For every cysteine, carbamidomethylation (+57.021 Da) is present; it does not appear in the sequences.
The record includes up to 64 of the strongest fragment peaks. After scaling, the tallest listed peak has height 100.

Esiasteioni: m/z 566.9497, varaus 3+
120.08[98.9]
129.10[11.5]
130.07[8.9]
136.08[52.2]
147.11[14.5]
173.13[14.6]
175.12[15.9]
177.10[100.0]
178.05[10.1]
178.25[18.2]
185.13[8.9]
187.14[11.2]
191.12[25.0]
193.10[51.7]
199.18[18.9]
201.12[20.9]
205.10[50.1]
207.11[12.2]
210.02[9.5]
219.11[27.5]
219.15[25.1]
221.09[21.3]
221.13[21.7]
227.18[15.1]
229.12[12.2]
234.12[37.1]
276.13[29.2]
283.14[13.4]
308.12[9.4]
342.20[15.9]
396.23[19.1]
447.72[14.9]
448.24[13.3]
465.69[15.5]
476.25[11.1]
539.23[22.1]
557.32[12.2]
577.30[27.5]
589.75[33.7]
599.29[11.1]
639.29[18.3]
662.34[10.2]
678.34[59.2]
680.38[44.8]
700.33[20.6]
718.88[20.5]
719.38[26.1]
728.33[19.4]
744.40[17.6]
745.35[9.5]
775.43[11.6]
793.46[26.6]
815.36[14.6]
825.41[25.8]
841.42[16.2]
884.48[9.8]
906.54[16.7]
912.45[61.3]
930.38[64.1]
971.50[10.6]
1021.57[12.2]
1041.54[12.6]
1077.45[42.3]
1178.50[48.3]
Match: MEEEILLLEDQNSK[+8.0142] - 35%
Precursor neutral mass: 1697.827 Da
Ion assignments:
* 599.29 = y5
* 728.33 = y6
* 841.42 = y7
* 745.35 = b6
* 971.50 = b8
* 234.12 = y4-17^2

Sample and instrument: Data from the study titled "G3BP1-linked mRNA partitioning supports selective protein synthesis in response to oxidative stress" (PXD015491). Biological source: Homo sapiens. Digested with trypsin. Instrument: Orbitrap Fusion Lumos (fragmentation by HCD).